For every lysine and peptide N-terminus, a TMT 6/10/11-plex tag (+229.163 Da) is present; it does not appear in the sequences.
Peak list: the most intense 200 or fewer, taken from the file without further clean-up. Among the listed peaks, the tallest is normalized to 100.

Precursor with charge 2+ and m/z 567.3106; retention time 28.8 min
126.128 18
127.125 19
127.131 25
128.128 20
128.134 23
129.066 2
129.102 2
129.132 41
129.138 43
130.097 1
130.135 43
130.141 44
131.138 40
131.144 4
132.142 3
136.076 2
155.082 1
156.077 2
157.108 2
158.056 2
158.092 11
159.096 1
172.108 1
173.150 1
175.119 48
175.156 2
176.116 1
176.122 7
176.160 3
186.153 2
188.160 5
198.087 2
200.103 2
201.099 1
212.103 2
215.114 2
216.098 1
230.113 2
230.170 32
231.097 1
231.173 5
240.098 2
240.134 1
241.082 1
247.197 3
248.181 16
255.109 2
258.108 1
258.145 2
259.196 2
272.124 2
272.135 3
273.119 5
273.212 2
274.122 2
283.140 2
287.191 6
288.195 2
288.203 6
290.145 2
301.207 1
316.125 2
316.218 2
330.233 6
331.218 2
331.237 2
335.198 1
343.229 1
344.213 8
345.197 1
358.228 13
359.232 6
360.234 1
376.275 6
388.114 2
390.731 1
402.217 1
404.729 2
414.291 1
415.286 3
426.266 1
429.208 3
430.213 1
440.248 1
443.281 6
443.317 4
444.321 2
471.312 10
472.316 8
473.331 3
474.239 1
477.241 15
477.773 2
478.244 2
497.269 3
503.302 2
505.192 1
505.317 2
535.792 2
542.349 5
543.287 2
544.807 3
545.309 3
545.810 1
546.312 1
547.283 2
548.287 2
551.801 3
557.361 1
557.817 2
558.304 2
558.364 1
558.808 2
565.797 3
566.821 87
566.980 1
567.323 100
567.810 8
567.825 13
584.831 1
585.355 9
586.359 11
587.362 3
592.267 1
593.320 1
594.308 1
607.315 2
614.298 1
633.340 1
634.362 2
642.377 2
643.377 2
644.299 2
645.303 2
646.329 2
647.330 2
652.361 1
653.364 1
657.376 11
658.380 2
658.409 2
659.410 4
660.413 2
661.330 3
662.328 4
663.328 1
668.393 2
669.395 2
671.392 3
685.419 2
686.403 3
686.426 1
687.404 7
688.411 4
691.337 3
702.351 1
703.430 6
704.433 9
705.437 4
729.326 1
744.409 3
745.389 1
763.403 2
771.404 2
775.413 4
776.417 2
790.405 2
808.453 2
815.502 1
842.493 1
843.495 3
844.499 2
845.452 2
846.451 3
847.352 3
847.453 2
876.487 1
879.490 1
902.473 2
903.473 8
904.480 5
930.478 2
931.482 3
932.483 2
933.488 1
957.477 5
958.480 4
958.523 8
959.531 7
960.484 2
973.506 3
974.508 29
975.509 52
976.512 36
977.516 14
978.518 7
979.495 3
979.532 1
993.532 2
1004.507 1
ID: NVVDSTGGR
P(correct): 99%
PTMs: only the fixed ones
Formula: C43[13C]4H81N14[15N]O17
Monoisotopic mass: 1132.6039 Da
Intensity explained: 40%
Cleavages seen: 8 of 8
Organism: Drosophila melanogaster
Precursor neutral mass: 1132.607 Da
Stretches of unproven order: none
Fragment assignments: 126.128 reporter ion, 127.125 reporter ion, 127.131 reporter ion, 128.128 reporter ion, 128.134 reporter ion, 129.132 reporter ion, 129.138 reporter ion, 130.135 reporter ion, 130.141 reporter ion, 131.138 reporter ion, 131.144 reporter ion, 132.142 reporter ion M+1, 157.108 y1-H2O, 158.092 y1-NH3, 159.096 y1-NH3 M+1, 175.119 y1, 176.122 y1 M+1, 198.087 int TGG-H2O, 215.114 y2-NH3, 216.098 int TGG, 230.170 tag ion, 231.173 tag ion M+1, 272.135 y3-NH3, 316.218 a1, 344.213 b1, 415.286 a2, 443.281 b2, 477.241 y5, 478.244 y5 M+1, 542.349 b3, 558.304 precursor-H2O++, 558.808 precursor-H2O++ M+1, 592.267 y6, 657.376 b4, 658.380 b4 M+1, 691.337 y7, 744.409 b5, 790.405 y8, 845.452 b6, 902.473 b7

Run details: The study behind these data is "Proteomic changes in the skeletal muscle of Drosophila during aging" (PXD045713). Species sampled: Drosophila melanogaster. Recorded for this sample: run type: fraction series; strain: w1118; material: thorax (skeletal muscle), male; mixed conditions: age 1 week and 8 weeks; fraction: 8. Proteolytic enzyme: trypsin. Fragmentation by HCD; spectra measured on Orbitrap Fusion.